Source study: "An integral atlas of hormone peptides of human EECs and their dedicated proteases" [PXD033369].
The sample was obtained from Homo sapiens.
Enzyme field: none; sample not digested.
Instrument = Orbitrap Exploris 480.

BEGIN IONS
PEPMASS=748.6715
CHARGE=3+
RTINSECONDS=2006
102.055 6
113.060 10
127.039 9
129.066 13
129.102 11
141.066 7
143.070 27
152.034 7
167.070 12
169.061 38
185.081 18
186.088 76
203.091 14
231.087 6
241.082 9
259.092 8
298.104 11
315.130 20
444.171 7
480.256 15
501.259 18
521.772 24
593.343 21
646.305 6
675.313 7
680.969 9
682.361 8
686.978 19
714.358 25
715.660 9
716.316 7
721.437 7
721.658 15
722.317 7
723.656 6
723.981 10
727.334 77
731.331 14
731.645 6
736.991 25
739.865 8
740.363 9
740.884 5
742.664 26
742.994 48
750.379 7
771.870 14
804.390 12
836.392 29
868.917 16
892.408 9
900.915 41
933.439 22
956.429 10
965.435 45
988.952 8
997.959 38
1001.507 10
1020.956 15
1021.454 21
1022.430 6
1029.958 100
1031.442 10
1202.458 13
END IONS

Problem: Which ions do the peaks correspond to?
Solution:
y4: 480.256
y5: 593.343
y6: 721.437
y9^2+: 521.772
y12^2+: 714.358
y13^2+: 771.870
y14^2+: 836.392
y15^2+: 900.915
y16^2+: 965.435
y17^2+: 1029.958
y17^3+: 686.978
b2: 186.088
b3: 315.130
b4: 444.171
b10: 1202.458
y12-CH4SO^2+: 682.361
y14-CH4SO^2+: 804.390
y15-CH4SO^2+: 868.917
y15-NH3^2+: 892.408
y16-CH4SO^2+: 933.439
y16-H2O^2+: 956.429
y17-CH4SO^2+: 997.959
y17-H2O^2+: 1020.956
b2-NH3: 169.061
b3-NH3: 298.104
p-CH4SO^3+: 727.334
p-H2O^3+: 742.664
p-NH3^3+: 742.994
int(EE-H2O): 241.082
int(EE): 259.092
imm(E): 102.055
y17-H2O^2+ 13C: 1021.454

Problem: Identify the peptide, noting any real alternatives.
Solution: GQEEEEDNRDSSM[+15.9949]KLSFRA (0.99)